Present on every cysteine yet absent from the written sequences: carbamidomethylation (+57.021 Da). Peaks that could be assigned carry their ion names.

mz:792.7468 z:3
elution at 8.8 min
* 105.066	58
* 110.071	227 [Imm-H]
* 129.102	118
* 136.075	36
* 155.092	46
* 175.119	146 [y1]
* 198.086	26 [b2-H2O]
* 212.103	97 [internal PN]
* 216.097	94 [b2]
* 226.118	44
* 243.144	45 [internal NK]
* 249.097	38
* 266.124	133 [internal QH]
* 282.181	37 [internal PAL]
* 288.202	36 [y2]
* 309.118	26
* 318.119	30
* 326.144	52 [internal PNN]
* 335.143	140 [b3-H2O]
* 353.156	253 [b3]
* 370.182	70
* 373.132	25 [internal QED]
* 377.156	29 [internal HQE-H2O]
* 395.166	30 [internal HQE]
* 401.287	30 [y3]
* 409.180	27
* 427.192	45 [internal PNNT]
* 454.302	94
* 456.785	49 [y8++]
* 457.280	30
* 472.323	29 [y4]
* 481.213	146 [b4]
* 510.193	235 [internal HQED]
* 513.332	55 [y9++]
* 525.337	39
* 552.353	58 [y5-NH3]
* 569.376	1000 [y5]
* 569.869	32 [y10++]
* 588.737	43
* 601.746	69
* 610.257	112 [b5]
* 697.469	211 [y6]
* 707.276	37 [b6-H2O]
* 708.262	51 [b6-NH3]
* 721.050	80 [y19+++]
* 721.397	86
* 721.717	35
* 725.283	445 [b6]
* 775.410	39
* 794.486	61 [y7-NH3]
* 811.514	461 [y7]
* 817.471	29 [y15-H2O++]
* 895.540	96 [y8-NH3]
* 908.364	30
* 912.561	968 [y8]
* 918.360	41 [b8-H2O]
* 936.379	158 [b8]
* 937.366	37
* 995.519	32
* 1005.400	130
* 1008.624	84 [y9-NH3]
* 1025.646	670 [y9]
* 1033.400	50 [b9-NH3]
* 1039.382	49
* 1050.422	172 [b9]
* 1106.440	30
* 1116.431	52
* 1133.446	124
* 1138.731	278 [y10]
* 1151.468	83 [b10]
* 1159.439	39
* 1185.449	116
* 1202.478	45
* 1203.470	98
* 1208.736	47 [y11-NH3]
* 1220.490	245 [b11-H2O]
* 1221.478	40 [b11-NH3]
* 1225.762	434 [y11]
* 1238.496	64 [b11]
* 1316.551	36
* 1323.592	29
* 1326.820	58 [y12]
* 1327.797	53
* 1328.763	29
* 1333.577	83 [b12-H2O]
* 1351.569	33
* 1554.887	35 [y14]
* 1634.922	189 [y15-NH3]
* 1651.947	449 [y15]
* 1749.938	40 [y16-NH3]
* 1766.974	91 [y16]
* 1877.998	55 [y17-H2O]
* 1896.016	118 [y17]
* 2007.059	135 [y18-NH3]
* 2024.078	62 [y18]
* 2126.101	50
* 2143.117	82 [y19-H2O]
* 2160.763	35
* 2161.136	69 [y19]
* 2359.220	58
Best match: SQHQEDPNNTSLLTNKPALLR, probability 0.99
Modifications: none
Formula: C100H166N32O35
Monoisotopic mass: 2375.2193 Da
Error: -0.3 ppm
Intensity explained: 82%
Backbone bonds with an ion: 19 of 20
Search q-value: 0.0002
Measured neutral mass: 2375.219 Da

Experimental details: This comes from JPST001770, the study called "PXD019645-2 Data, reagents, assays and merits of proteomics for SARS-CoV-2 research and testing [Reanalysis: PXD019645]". The digesting enzyme was trypsin. The mass spectrometer was Orbitrap Fusion Lumos.